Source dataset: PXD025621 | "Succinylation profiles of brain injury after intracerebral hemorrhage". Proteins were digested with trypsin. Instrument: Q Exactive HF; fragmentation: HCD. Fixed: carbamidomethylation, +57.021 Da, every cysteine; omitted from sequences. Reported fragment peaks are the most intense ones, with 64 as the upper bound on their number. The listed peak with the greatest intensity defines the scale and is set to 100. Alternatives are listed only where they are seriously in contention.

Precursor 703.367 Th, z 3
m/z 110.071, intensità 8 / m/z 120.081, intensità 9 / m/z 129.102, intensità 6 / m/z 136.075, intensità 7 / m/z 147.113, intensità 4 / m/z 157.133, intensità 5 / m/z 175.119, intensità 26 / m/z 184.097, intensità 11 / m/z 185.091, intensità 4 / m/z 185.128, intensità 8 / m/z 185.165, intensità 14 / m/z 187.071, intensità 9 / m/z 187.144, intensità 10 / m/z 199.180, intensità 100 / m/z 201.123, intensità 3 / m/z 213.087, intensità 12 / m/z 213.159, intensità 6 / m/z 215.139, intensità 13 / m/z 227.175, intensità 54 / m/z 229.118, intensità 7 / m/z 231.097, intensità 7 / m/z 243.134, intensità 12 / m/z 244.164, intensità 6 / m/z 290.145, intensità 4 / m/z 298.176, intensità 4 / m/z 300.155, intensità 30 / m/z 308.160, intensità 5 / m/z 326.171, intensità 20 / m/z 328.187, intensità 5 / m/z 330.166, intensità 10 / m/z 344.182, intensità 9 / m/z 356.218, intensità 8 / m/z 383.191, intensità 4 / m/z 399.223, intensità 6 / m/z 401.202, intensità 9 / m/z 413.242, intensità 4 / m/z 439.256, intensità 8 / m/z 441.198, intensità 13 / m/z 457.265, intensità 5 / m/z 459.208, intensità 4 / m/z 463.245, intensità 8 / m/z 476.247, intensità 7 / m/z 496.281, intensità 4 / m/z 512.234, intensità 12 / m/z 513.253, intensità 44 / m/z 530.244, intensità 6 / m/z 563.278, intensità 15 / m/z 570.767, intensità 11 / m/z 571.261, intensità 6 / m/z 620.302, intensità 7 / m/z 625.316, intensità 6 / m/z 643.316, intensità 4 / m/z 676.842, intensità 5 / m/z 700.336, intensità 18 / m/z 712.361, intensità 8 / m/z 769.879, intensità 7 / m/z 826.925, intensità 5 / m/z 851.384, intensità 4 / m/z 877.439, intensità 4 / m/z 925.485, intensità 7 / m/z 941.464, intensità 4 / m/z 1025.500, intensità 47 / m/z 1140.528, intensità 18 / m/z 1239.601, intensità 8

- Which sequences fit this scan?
  ILETLDALVDPK(succ)HSSVDR - 90%

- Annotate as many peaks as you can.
  110.071 [H immonium], 157.133 [int AL-CO], 175.119 [y1], 185.091 [int DP-CO], 185.128 [int AL], 185.165 [int LV-CO], 187.071 [int DA], 187.144 [int TL-CO], 199.180 [a2], 201.123 [int LD-CO], 213.087 [int DP], 213.159 [int LV], 215.139 [int TL], 227.175 [b2], 229.118 [int LD], 231.097 [int ET], 243.134 [int LE], 290.145 [y2], 298.176 [int PK(succ)-CO], 300.155 [int LDA], 326.171 [int PK(succ)], 328.187 [int LVD], 330.166 [int TLD], 344.182 [int LET], 356.218 [b3], 399.223 [int DALV], 401.202 [int TLDA], 413.242 [int LDAL], 439.256 [b4-H2O], 441.198 [int DPK(succ)], 457.265 [b4], 459.208 [int ETLD], 476.247 [y4], 513.253 [y8++], 563.278 [y5], 570.767 [y9++], 620.302 [y10++], 676.842 [y11++], 700.336 [y6], 712.361 [y12++], 769.879 [y13++], 941.464 [y16++], 1025.500 [y8], 1140.528 [y9], 1239.601 [y10]

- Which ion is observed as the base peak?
  m/z 199.180, ion a2, the first 2 residues (IL), charge 1+, minus CO.

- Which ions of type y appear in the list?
  y1, y2, y4, y5, y6, y8, y9, y10, y11, y12, y13 and y16.

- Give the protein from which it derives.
  Magnesium transporter MRS2 homolog, mitochondrial (Mrs2, Q5NCE8), residues 202 to 219.

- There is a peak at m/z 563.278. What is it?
  The signal at m/z 563.278 is annotated y5: the last 5 residues (SSVDR), charge 1+.